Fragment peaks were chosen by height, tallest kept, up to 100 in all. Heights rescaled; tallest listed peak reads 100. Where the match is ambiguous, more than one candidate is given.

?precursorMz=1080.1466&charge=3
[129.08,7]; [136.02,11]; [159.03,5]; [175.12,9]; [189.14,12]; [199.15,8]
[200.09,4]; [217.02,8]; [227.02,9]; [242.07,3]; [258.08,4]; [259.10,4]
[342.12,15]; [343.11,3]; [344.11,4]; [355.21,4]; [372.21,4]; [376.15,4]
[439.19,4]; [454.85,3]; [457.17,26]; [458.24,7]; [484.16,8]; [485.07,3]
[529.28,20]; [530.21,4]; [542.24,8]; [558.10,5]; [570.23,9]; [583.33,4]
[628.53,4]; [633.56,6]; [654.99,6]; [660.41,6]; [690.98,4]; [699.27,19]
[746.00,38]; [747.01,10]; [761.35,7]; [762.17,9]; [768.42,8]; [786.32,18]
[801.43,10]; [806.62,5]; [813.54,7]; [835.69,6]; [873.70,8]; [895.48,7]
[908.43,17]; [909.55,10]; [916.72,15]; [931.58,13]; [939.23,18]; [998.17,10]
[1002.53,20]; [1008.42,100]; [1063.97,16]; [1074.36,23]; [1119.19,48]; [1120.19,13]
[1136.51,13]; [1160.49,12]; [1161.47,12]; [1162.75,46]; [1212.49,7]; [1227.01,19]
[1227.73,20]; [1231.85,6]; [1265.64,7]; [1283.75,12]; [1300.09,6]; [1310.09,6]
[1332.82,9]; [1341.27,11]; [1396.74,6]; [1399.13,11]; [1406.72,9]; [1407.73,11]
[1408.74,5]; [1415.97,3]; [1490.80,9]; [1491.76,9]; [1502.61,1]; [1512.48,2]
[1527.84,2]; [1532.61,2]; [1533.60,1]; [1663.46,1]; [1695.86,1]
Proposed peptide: SEPEDDIESPDYIEEPGAEEVFTMPERK
Confidence in the match: almost certain
Alternatives: none close
Molecular formula: C139H208N32O55S; Mass error: -0.1 ppm; Bonds covered: 14 of 27; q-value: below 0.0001; Protein match: NHS-like protein 2 (Nhsl2, B1AXH1); Location: 838-865; Protein's organism: Mus musculus; Neutral mass: 3237.418 Da; Residues whose order the peaks leave open: S1-E2, P3-D5, P10-Y12, I13-E15, P16-A18, E20-V21, P25-K28
Ions assigned:
529.28 → y4
660.41 → y5 +M
761.35 → y6 +T
908.43 → y7 +F
454.85 → y7++
1136.51 → y9 +EV
1265.64 → y10 +E
1490.80 → y13 +PGA
931.58 → y16++ +IEE
1119.19 → y19++ +PDY
1162.75 → y20++ +S
1227.01 → y21++ +E
1283.75 → y22++ +I
1341.27 → y23++ +D
1008.42 → y26+++ +PED
217.02 → b2 +SE
558.10 → b5 +PED
786.32 → b7 +DI
129.08 → y1-H2O
189.14 → a2
746.00 → y13++ or b13++
801.43 → b14-H2O++ or y14-H2O++
1074.36 → precursor-H2O+++
136.02 → imm(Y)
909.55 → y7 iso1
1491.76 → y13 iso1

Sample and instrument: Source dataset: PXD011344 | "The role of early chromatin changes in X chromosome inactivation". The sample originates from Mus musculus. The sample: strain: TX1072 female embryonic stem cell line or derived clone; material: embryonic stem cell nuclear extract; extract: anti-FLAG immunoprecipitation, on-bead digest. Digest: trypsin. How were the spectra acquired? On Orbitrap Fusion, using HCD. Expect fragment mass errors of up to 0.5 m/z.